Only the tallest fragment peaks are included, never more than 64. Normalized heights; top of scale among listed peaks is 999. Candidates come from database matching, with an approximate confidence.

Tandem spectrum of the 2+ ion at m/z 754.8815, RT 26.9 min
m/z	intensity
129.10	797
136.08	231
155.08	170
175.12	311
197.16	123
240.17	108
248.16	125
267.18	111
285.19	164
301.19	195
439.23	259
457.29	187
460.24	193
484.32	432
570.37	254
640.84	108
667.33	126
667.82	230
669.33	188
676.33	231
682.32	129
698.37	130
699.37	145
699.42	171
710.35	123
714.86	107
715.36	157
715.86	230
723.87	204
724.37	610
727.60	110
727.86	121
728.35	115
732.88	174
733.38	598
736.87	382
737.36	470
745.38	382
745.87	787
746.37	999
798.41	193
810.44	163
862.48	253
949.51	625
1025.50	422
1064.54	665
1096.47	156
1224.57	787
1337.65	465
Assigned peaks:
mz,ion
746.37,prec-NH3(2+)
129.10,y1-H2O
745.87,prec-H2O(2+)
1224.57,y10
1064.54,y9
949.51,y8
1337.65,y11
570.37,y5
862.48,y7
136.08,Y immonium
301.19,y3
669.33,y11(2+)
457.29,y4
155.08,internal PG
285.19,b2
267.18,b2-H2O
Candidates, best first:
- [+43.0058]-KLC[+57.0215]DSYEIRPGK [secure]
PTMs: carbamylation on the N-terminus and carbamidomethylation on C3
Molecular formula: C64H105N19O21S
Mass error: +2.1 ppm
Explained intensity: 48%
Precursor neutral mass: 1507.748 Da
Residues the ladder does not order: Y6-E7, P10-K12

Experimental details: This one is from Homo sapiens. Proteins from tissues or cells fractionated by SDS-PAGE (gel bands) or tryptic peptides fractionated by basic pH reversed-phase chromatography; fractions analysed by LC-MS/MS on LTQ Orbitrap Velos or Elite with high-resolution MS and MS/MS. Recorded for this sample: clinical group: histologically normal; time: adult; material: natural killer cells; extract: basic reversed-phase peptide fractionation; method: basic reversed-phase fractionation, LTQ Orbitrap Elite; fraction: 22. Fragmentation mode: HCD.